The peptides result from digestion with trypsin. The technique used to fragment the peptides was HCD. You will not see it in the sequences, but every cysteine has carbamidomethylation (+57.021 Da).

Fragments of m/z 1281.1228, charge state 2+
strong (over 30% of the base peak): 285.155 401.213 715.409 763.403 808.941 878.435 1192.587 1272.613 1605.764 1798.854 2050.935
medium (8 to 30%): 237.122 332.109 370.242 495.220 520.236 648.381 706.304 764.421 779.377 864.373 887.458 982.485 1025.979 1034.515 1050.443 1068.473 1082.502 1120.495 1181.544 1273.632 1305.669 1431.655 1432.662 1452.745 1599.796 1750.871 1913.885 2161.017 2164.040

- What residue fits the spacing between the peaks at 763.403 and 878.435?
  Delta = 115.032; match: aspartate (D) (residue mass 115.027).

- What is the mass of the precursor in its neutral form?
  2560.231 Da; that is (m/z − 1.00728) times 2.

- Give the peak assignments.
  y3 +PER 401.213 | y6 +VSK 715.409 | y8 +GD 887.458 | y9 +F 1034.515 | y11 +SA 1192.587 | y12 +L 1305.669 | y13 +F 1452.745 | y16 +DCA 1798.854 | y17 +D 1913.885 | y18 +H 2050.935 | y18(2+) 1025.979 | y19 +L 2164.040 | y19(2+) 1082.502 | b3 +VAN 285.155 | b6 +ILH 648.381 | b7 +D 763.403 | b8 +D 878.435 | b20 2161.017 | prec-NH3(2+) 1272.613

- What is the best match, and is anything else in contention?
  1. VANILHDDCAFLSAFGDVSKPER | 99%

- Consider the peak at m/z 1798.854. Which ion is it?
  mz=1798.854; ion=y16; description=the last 16 residues (DCAFLSAFGDVSKPER), charge 1+

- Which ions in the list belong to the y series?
  y3, y6, y8, y9, y11, y12, y13, y16, y17, y18 and y19.

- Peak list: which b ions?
  b3, b6, b7, b8 and b20.

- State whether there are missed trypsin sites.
  Missed cleavages: none.